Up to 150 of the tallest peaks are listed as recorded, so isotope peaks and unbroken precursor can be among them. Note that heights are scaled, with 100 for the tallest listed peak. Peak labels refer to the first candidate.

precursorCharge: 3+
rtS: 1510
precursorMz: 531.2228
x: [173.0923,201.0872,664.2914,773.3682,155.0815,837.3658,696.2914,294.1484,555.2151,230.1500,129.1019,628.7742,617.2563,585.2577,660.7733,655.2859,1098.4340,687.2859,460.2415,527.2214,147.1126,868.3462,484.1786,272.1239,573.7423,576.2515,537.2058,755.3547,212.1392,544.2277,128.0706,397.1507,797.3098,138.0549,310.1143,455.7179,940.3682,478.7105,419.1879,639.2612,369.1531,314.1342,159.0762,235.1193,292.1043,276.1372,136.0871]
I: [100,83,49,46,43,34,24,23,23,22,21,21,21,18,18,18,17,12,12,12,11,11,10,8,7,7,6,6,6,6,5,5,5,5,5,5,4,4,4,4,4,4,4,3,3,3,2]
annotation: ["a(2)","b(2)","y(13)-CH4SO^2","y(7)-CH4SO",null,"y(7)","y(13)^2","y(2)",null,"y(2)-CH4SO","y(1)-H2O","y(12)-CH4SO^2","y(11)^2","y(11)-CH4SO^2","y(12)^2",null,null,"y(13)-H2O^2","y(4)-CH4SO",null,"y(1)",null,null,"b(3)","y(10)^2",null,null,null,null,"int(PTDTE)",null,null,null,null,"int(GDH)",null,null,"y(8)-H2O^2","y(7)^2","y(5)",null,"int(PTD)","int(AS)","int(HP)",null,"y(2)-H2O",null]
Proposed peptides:
1. AEASSGDHPTDTEM[+15.9949]K	99%
Modifications: oxidation on M14
Chemical formula: C62H98N18O29S
Calculated monoisotopic mass: 1590.6468 Da
Precursor error: -0.1 ppm
Backbone bonds with an ion: 8 of 14
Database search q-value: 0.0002
Protein: Peptidyl-prolyl cis-trans isomerase FKBP4 (FKBP4, Q02790)
Location: 427-441
Protein's organism: Homo sapiens
Stretches of unproven order: A1-E2, G6-H8, P9-T10, D11-E13

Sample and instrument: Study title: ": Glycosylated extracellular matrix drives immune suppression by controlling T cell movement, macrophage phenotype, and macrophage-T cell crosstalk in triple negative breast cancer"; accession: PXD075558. Organism of origin: Homo sapiens. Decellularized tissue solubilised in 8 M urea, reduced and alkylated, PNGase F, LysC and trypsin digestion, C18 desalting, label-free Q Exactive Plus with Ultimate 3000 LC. Protein digestion was performed with trypsin.